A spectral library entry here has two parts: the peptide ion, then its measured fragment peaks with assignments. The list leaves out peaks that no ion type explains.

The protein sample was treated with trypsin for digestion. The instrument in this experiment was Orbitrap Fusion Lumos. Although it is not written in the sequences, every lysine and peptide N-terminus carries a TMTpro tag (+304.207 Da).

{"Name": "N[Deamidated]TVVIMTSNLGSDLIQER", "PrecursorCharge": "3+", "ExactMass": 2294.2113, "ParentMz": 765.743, "mz": [175.119,304.160,305.213,420.241,432.219,521.285,545.303,602.343,620.355,658.386,691.428,719.425,773.412,804.512,832.508,860.440,917.467,963.552,1030.555,1144.592,1214.599,1231.628,1332.670,1333.678,1445.689,1463.718], "RelativeIntensity": [500,425,353,2686,1381,1171,834,363,4421,2059,463,10000,836,623,5972,1243,5869,1492,931,825,497,975,727,844,353,365], "annotation": ["y1","y2","intact tag","b1","y3","b2","y4","b3-H2O","b3","y5","a4","b4","y6","a5","b5","y7","y8","b6","y9","y10","y11-NH3","y11","y12","y12 isotope","y13-H2O","y13"]}
Confidence in the match: firm

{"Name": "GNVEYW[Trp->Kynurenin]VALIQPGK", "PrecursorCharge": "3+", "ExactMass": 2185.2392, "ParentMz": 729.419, "mz": [136.075,303.200,305.214,354.144,451.320,476.278,508.341,575.346,605.393,704.389,715.439,716.425,733.452,867.452,1057.525,1227.629], "RelativeIntensity": [2100,858,640,3169,3083,829,2253,2310,9253,10000,800,2089,757,2830,1720,739], "annotation": ["imm. Y","y3++","intact tag","YW[Trp->Kynurenin] internal","y1","b2","y2","b3","y3","b4","y4-H2O","y4-NH3","y4","b5","b6","b8"]}
Confidence in the match: good

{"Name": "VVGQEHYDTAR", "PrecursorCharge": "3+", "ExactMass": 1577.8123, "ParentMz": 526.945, "mz": [110.071,305.216,347.205,376.292,381.679,404.285,462.230,477.772,503.352,560.374,625.294,688.427,762.350,789.475,817.478,891.392,1076.465,1175.546], "RelativeIntensity": [5907,2288,5711,1302,6269,7292,3688,2105,3883,3211,10000,4178,5000,1339,3609,2290,1967,3592], "annotation": ["imm. H","intact tag","y3","a1","y6++","b1","y4","b6++","b2","b3","y5","b4","y6","a5","b5","y7","y9","y10"]}
Confidence in the match: firm

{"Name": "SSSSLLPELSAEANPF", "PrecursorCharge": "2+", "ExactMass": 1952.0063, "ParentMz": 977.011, "mz": [199.107,227.103,263.138,340.186,427.216,479.273,566.310,627.297,635.336,653.344,738.431,748.415,766.425,851.515,879.509,1105.613,1218.684], "RelativeIntensity": [548,994,5532,1323,591,410,411,329,581,1802,820,663,4597,705,10000,782,645], "annotation": ["PE-CO internal","PE internal","y2","LPE internal","PELS internal","b2","b3","PELSAE internal","b4-H2O","b4","a5","b5-H2O","b5","a6","b6","b8","b9"]}
Confidence in the match: firm

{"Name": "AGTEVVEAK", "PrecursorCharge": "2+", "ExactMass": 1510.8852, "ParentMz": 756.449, "mz": [305.214,348.256,376.250,433.271,451.319,506.324,522.355,534.319,635.367,651.398,663.361,734.433,747.442,750.466,762.431,849.535,861.496,990.541,1061.578,1136.649], "RelativeIntensity": [2500,932,6193,1293,5959,774,7229,1452,1593,6743,8180,2089,2452,6326,10000,2586,7687,7324,4912,3310], "annotation": ["intact tag","a1","b1","b2","y1","a3","y2","b3","a4","y3","b4","a5","precursor-H2O++","y4","b5","y5","b6","b7","b8","y8"]}
Confidence in the match: firm